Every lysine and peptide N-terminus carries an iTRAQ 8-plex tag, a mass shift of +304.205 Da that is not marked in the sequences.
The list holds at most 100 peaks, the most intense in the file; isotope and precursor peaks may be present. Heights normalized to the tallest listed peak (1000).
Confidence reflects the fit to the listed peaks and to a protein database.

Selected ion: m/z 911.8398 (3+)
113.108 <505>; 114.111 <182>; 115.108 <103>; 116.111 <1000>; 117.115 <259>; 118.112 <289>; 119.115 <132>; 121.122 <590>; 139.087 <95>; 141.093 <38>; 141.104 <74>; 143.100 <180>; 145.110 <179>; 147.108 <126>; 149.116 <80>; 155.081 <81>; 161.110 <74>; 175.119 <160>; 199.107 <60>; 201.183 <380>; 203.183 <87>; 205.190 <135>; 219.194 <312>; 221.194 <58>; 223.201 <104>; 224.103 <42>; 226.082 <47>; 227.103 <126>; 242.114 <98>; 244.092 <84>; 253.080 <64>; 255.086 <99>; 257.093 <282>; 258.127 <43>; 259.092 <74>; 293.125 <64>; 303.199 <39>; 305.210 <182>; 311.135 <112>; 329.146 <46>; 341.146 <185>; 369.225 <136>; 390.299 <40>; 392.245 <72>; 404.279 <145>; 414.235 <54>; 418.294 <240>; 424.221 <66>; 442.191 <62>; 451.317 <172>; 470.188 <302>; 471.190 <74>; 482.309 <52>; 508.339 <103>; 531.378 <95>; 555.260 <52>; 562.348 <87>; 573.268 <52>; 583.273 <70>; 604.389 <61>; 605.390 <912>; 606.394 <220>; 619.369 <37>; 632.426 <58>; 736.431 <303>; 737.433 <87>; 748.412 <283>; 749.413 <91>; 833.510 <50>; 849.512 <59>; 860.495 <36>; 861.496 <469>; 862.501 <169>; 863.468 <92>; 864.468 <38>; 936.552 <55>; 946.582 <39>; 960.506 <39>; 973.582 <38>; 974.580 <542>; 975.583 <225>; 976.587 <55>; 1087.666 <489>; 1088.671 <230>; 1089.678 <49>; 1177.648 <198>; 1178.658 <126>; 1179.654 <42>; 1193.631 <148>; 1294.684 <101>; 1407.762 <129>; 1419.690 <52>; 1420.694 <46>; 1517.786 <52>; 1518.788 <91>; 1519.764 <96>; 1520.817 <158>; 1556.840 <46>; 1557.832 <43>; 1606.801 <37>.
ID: SGLGELILPENEPGSSIMPGK
How sure: 99%
Modifications: only the fixed ones
Formula: C106[13C]14H201N29[15N]2O38S
Calculated monoisotopic mass: 2732.4880 Da
Precursor mass error: +3.5 ppm
Explained intensity: 63%
Backbone bonds with an ion: 14 of 20
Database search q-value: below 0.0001
Source protein: Fumarate hydratase, mitochondrial (FH, A0A3Q1FPX0)
Location: 307-327
Order taken from the database: G2-L3, P9-E12, P13-S15
What each peak is: 113.11 -> tag reporter | 114.11 -> tag reporter | 115.11 -> tag reporter | 116.11 -> tag reporter | 117.12 -> tag reporter | 118.11 -> tag reporter | 119.12 -> tag reporter | 121.12 -> tag reporter | 224.10 -> PGS-H2O internal | 242.11 -> PGS internal | 303.20 -> y3²⁺ | 305.21 -> tag ion | 329.15 -> PGSS internal | 341.15 -> PEN internal | 392.25 -> b1 | 451.32 -> y1 | 470.19 -> PENE internal | 471.19 -> PENE internal M+1 | 508.34 -> y2 | 562.35 -> b3 | 573.27 -> PGSSIM internal | 605.39 -> y3 | 606.39 -> y3 M+1 | 619.37 -> b4 | 736.43 -> y4 | 737.43 -> y4 M+1 | 748.41 -> b5 | 749.41 -> b5 M+1 | 849.51 -> y5 | 861.50 -> b6 | 862.50 -> b6 M+1 | 936.55 -> y6 | 946.58 -> a7 | 974.58 -> b7 | 975.58 -> b7 M+1 | 976.59 -> b7 M+2 | 1087.67 -> b8 | 1088.67 -> b8 M+1 | 1089.68 -> b8 M+2 | 1177.65 -> y9 | 1178.66 -> y9 M+1 | 1179.65 -> y9 M+2 | 1556.84 -> b12 | 1557.83 -> b12 M+1

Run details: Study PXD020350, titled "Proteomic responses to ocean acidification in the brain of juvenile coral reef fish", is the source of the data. Taxon: Acanthochromis polyacanthus. The sample: material: whole brain; time: juvenile, 5 weeks old; extract: protein, tryptic peptides, SCX fractionated; mixed channels: control and elevated CO2 (short-term, long-term, inter-generational) for sensitive and tolerant parental phenotypes. Protein digestion was performed with trypsin. Analysis was carried out on Q Exactive HF.